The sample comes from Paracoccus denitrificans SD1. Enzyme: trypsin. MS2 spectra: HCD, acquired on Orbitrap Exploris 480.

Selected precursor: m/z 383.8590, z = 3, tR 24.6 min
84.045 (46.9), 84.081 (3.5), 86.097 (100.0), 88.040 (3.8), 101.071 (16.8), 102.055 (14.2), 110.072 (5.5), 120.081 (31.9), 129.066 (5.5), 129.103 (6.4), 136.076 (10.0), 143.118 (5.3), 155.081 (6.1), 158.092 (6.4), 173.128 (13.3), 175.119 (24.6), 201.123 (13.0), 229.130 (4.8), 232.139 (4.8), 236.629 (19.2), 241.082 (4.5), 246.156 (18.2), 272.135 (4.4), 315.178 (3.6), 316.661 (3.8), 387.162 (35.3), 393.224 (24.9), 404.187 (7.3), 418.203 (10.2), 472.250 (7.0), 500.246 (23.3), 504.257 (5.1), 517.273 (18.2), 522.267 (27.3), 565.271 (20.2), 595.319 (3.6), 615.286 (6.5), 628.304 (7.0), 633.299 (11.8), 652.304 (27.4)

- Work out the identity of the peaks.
  175.119 y1 +R, 246.156 y2 +A, 393.224 y3 +F, 522.267 y4 +E, 272.135 b2 +DR, 387.162 b3 +D, 500.246 b4 +I, 628.304 b5 +Q, 158.092 y1-NH3, 229.130 y2-NH3, 504.257 y4-H2O, 633.299 y5-NH3, 316.661 y5-H2O²⁺, 88.040 a1, 472.250 a4, 84.045 immonium E-H2O, 86.097 immonium L/I, 101.071 immonium Q, 102.055 immonium E, 120.081 immonium F

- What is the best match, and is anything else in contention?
  DRDIQEFAR 99%

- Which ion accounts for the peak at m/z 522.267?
  The peak at m/z 522.267 is y4: the last 4 residues (EFAR), charge 1+.

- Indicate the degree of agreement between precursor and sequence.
  The error is -2.0 ppm relative to the theoretical m/z of 383.8598.

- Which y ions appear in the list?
  y1, y2, y3 and y4.

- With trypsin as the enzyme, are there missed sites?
  The missed-cleavage count is 1, with no cut after R2.